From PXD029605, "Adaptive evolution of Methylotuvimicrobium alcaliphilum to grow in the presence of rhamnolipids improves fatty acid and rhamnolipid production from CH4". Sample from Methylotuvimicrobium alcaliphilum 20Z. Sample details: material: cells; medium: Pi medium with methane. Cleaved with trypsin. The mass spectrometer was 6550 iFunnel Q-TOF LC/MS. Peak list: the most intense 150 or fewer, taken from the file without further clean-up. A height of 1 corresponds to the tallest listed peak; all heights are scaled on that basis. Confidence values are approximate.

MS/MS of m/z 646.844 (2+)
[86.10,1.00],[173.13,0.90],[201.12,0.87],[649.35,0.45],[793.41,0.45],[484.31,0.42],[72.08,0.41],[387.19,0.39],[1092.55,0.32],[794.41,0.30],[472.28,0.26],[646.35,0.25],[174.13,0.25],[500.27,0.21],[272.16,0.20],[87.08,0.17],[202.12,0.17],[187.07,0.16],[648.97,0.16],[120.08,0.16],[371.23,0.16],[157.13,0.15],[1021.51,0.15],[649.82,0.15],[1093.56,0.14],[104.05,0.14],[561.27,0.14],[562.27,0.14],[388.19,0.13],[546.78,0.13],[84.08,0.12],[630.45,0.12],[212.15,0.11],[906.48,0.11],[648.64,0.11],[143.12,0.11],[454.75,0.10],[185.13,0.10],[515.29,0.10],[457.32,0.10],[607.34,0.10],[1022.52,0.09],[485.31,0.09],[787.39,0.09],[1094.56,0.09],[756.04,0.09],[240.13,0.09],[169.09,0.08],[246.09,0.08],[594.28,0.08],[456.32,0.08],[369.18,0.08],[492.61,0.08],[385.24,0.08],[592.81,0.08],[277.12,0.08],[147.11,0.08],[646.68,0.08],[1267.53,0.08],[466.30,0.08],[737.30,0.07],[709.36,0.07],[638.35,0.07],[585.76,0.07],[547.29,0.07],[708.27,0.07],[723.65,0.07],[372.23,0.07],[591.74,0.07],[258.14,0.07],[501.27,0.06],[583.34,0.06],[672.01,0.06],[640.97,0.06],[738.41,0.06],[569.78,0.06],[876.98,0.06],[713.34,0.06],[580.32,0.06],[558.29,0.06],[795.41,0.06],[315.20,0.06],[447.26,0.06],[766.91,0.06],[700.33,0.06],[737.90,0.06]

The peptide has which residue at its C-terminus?
Lysine, K.

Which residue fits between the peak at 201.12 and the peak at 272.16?
Subtraction gives 71.04, which matches the residue mass of alanine (A) (71.04).

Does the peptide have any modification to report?
No reportable modification.

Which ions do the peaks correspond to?
147.11: y1 | 607.34: y5 | 793.41: y7 | 906.48: y8 | 1021.51: y9 | 1092.55: y10 | 546.78: y10 2+ | 201.12: b2 | 272.16: b3 | 387.19: b4 | 500.27: b5 | 369.18: b4-H2O | 173.13: a2 | 472.28: a5 | 157.13: internal LA-CO | 185.13: internal LA | 187.07: internal AD | 277.12: internal EF | 84.08: immonium K-NH3 | 86.10: immonium L/I | 120.08: immonium F | 174.13: a2 13C | 202.12: b2 13C | 388.19: b4 13C | 501.27: b5 13C | 794.41: y7 13C | 795.41: y7 13C2 | 1022.52: y9 13C | 1093.56: y10 13C | 1094.56: y10 13C2

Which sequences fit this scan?
1. SLADIGEFELAK (fairly confident, 90%)

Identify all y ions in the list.
y1, y5, y7, y8, y9 and y10.

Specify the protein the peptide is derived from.
Pyruvate dehydrogenase E1 component (pdhA, G4SWZ3), residues 861 to 872.

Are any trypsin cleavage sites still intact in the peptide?
None were missed.

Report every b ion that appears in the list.
b2, b3, b4 and b5.